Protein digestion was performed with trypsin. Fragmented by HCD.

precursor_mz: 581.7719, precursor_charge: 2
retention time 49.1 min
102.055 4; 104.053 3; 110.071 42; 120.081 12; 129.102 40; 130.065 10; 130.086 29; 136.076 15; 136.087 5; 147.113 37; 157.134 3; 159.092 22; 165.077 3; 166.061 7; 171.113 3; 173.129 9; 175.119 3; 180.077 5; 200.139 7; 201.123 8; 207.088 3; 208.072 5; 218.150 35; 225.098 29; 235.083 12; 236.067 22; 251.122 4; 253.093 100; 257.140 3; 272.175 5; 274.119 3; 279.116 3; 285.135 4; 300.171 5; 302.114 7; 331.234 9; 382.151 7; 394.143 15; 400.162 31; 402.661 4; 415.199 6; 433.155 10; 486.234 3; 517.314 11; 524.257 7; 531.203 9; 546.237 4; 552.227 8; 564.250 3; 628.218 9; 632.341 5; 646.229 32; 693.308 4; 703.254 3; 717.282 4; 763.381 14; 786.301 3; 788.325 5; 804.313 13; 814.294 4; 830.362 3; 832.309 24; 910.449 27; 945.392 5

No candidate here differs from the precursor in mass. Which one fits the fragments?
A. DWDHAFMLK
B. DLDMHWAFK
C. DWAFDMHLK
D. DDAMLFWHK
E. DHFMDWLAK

E; DHFMDWLAK.

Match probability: 99%
Labelled peaks: [(104.053, "M immonium"), (110.071, "H immonium"), (120.081, "F immonium"), (129.102, "y1-H2O"), (130.086, "y1-NH3"), (147.113, "y1"), (159.092, "W immonium"), (200.139, "y2-H2O"), (201.123, "y2-NH3"), (218.150, "y2"), (225.098, "a2"), (235.083, "b2-H2O"), (251.122, "int. FM-CO"), (253.093, "b2"), (257.140, "int. HF-CO"), (272.175, "int. WL-CO"), (274.119, "int. DW-CO"), (279.116, "int. FM"), (285.135, "int. HF"), (300.171, "int. WL"), (302.114, "int. DW"), (331.234, "y3"), (382.151, "b3-H2O"), (394.143, "int. FMD"), (400.162, "b3"), (415.199, "int. DWL"), (433.155, "int. MDW"), (486.234, "int. DWLA"), (517.314, "y4"), (524.257, "y8^2+"), (531.203, "b4"), (546.237, "int. MDWL"), (628.218, "b5-H2O"), (632.341, "y5"), (646.229, "b5"), (763.381, "y6"), (804.313, "a6"), (814.294, "b6-H2O"), (832.309, "b6"), (910.449, "y7"), (945.392, "b7")]